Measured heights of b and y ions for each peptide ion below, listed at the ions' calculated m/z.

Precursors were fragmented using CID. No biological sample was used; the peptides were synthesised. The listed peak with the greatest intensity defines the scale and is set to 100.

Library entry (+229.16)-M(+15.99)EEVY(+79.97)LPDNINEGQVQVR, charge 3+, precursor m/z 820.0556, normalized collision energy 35
{251.16, 1} "y4(2+)"
{274.19, 8} "y2"
{315.19, 5} "y5(2+)"
{343.70, 5} "y6(2+)"
{377.21, 12} "b1"
{402.25, 30} "y3"
{465.24, 5} "y8(2+)"
{501.31, 30} "y4"
{506.25, 11} "b2"
{521.79, 4} "y9(2+)"
{578.81, 11} "y10(2+)"
{629.37, 7} "y5"
{635.29, 11} "b3"
{636.32, 7} "y11(2+)"
{684.85, 80} "y12(2+)"
{686.39, 66} "y6"
{734.36, 32} "b4"
{741.39, 28} "y13(2+)"
{815.44, 3} "y7"
{862.90, 7} "y14(2+)"
{912.44, 14} "y15(2+)"
{929.48, 55} "y8"
{976.96, 4} "y16(2+)"
{977.39, 24} "b5"
{1041.48, 14} "y17(2+)"
{1042.56, 20} "y9"
{1090.47, 100} "b6"
{1156.61, 8} "y10"
{1271.63, 3} "y11"
{1302.55, 9} "b8"
{1368.69, 5} "y12"
{1416.60, 7} "b9"
{1481.77, 20} "y13"
{1529.68, 7} "b10"
{1643.72, 1} "b11"

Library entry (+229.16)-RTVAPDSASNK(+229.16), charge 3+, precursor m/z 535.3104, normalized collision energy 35
{245.66, 1} "y2(2+)"
{293.70, 1} "b3(2+)"
{324.70, 1} "y4(2+)"
{329.22, 3} "b4(2+)"
{376.28, 8} "y1"
{377.74, 3} "b5(2+)"
{386.27, 4} "b1"
{435.26, 100} "b6(2+)"
{474.25, 7} "y7(2+)"
{478.77, 12} "b7(2+)"
{487.32, 4} "b2"
{490.32, 12} "y2"
{509.77, 2} "y8(2+)"
{514.29, 75} "b8(2+)"
{557.81, 4} "b9(2+)"
{559.31, 1} "y9(2+)"
{577.35, 16} "y3"
{586.39, 1} "b3"
{614.83, 3} "b10(2+)"
{648.39, 5} "y4"
{657.42, 4} "b4"
{735.42, 34} "y5"
{850.45, 1} "y6"
{869.50, 2} "b6"
{947.50, 2} "y7"
{1027.57, 1} "b8"

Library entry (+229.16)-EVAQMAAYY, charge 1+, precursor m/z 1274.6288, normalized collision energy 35
{359.21, 2} "b1"
{458.28, 8} "b2"
{529.32, 13} "b3"
{657.38, 38} "b4"
{788.42, 44} "b5"
{859.45, 72} "b6"
{930.49, 100} "b7"
{1093.55, 90} "b8"

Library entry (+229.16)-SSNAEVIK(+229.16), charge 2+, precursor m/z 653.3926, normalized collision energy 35
{317.20, 9} "b1"
{359.24, 5} "y4(2+)"
{376.28, 100} "y1"
{404.23, 13} "b2"
{451.78, 5} "y6(2+)"
{489.36, 53} "y2"
{495.30, 3} "y7(2+)"
{518.28, 13} "b3"
{588.43, 50} "y3"
{589.31, 43} "b4"
{717.47, 30} "y4"
{718.36, 69} "b5"
{788.51, 24} "y5"
{817.43, 55} "b6"
{902.55, 23} "y6"
{930.51, 51} "b7"
{989.58, 15} "y7"

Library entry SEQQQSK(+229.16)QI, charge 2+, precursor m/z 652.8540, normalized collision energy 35
{217.08, 1} "b2"
{260.16, 12} "y2"
{345.14, 3} "b3"
{416.76, 2} "y5(2+)"
{473.20, 9} "b4"
{480.79, 6} "y6(2+)"
{523.28, 17} "b7(2+)"
{544.82, 39} "y7(2+)"
{587.31, 100} "b8(2+)"
{601.26, 21} "b5"
{609.34, 23} "y8(2+)"
{617.42, 39} "y3"
{688.29, 9} "b6"
{704.45, 33} "y4"
{832.51, 16} "y5"
{960.57, 10} "y6"
{1045.55, 38} "b7"

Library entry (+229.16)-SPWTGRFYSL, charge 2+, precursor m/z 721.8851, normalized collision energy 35
{219.13, 2} "y2"
{317.20, 37} "b1"
{343.19, 1} "y5(2+)"
{382.20, 1} "y3"
{457.76, 24} "b6(2+)"
{531.29, 7} "b7(2+)"
{563.79, 4} "y9(2+)"
{600.33, 15} "b3"
{612.82, 20} "b8(2+)"
{656.34, 49} "b9(2+)"
{685.37, 2} "y5"
{701.38, 13} "b4"
{742.39, 8} "y6"
{758.40, 4} "b5"
{843.44, 11} "y7"
{914.50, 2} "b6"
{1029.52, 6} "y8"
{1126.57, 100} "y9"
{1224.64, 2} "b8"

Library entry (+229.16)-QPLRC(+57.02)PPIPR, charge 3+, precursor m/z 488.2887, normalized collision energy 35
{175.12, 11} "y1"
{241.66, 2} "y4(2+)"
{272.17, 12} "y2"
{290.18, 14} "y5(2+)"
{358.23, 48} "b1"
{362.74, 76} "b4(2+)"
{370.20, 3} "y6(2+)"
{385.26, 4} "y3"
{442.75, 49} "b5(2+)"
{448.25, 4} "y7(2+)"
{455.28, 13} "b2"
{491.28, 6} "b6(2+)"
{504.79, 3} "y8(2+)"
{539.81, 23} "b7(2+)"
{553.32, 48} "y9(2+)"
{568.37, 38} "b3"
{579.36, 89} "y5"
{596.35, 100} "b8(2+)"
{644.87, 24} "b9(2+)"
{724.47, 2} "b4"
{739.39, 29} "y6"

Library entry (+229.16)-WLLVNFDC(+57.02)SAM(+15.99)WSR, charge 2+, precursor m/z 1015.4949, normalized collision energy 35
{416.25, 45} "b1"
{448.23, 6} "y3"
{514.70, 2} "y8(2+)"
{529.33, 63} "b2"
{595.27, 2} "y4"
{642.42, 80} "b3"
{666.30, 2} "y5"
{741.49, 67} "b4"
{751.33, 1} "y12(2+)"
{753.33, 3} "y6"
{807.87, 1} "y13(2+)"
{855.53, 30} "b5"
{913.37, 59} "y7"
{1002.60, 10} "b6"
{1028.39, 8} "y8"
{1117.62, 100} "b7"
{1175.46, 13} "y9"
{1277.66, 7} "b8"
{1289.50, 38} "y10"
{1364.69, 6} "b9"
{1388.57, 28} "y11"
{1435.72, 10} "b10"
{1501.66, 21} "y12"
{1582.76, 5} "b11"
{1614.74, 16} "y13"
{1768.84, 1} "b12"
{1855.87, 3} "b13"

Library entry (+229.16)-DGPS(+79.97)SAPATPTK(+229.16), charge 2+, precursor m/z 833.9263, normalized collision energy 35
{345.20, 28} "b1"
{376.28, 37} "y1"
{402.22, 6} "b2"
{457.78, 4} "y7(2+)"
{477.32, 5} "y2"
{499.27, 4} "b3"
{501.30, 5} "y8(2+)"
{574.38, 45} "y3"
{584.79, 7} "y9(2+)"
{633.32, 7} "y10(2+)"
{661.83, 8} "y11(2+)"
{666.27, 11} "b4"
{675.42, 23} "y4"
{746.46, 16} "y5"
{753.30, 57} "b5"
{824.34, 100} "b6"
{843.51, 70} "y6"
{914.55, 12} "y7"
{921.39, 2} "b7"
{992.43, 7} "b8"
{1001.58, 37} "y8"
{1093.48, 3} "b9"
{1168.58, 4} "y9"
{1190.53, 2} "b10"
{1265.63, 3} "y10"
{1291.58, 8} "b11"
{1322.66, 17} "y11"

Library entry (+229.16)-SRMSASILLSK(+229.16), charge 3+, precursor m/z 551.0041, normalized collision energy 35
{237.16, 1} "b2(2+)"
{288.70, 2} "y3(2+)"
{345.24, 2} "y4(2+)"
{346.19, 2} "b4(2+)"
{376.28, 26} "y1"
{381.71, 2} "b5(2+)"
{425.23, 22} "b6(2+)"
{445.30, 2} "y6(2+)"
{463.31, 90} "y2"
{473.30, 8} "b2"
{480.82, 1} "y7(2+)"
{481.77, 50} "b7(2+)"
{524.33, 12} "y8(2+)"
{538.31, 100} "b8(2+)"
{576.39, 57} "y3"
{589.85, 2} "y9(2+)"
{594.85, 38} "b9(2+)"
{604.34, 1} "b3"
{638.37, 18} "b10(2+)"
{667.91, 1} "y10(2+)"
{689.48, 24} "y4"
{691.38, 2} "b4"
{762.41, 3} "b5"
{802.56, 3} "y5"
{849.45, 6} "b6"
{889.59, 1} "y6"
{960.63, 1} "y7"
{962.53, 13} "b7"
{1047.66, 1} "y8"
{1075.61, 8} "b8"

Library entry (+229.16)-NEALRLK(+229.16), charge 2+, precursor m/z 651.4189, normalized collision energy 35
{344.21, 26} "b1"
{376.28, 84} "y1"
{379.78, 2} "y4(2+)"
{407.24, 21} "b5(2+)"
{415.29, 44} "y5(2+)"
{463.78, 7} "b6(2+)"
{473.26, 100} "b2"
{479.82, 14} "y6(2+)"
{489.36, 53} "y2"
{544.29, 28} "b3"
{645.46, 7} "y3"
{657.38, 16} "b4"
{758.54, 14} "y4"
{813.48, 49} "b5"
{829.58, 60} "y5"
{926.56, 44} "b6"
{958.62, 23} "y6"

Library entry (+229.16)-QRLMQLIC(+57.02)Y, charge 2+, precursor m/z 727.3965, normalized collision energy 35
{342.11, 21} "y2"
{358.23, 2} "b1"
{379.73, 6} "b4(2+)"
{443.76, 20} "b5(2+)"
{455.20, 4} "y3"
{500.30, 54} "b6(2+)"
{514.33, 3} "b2"
{548.79, 4} "y8(2+)"
{556.84, 62} "b7(2+)"
{568.28, 2} "y4"
{627.41, 3} "b3"
{636.86, 100} "b8(2+)"
{696.34, 3} "y5"
{758.45, 6} "b4"
{886.51, 10} "b5"
{999.60, 18} "b6"
{1096.56, 7} "y8"
{1112.68, 45} "b7"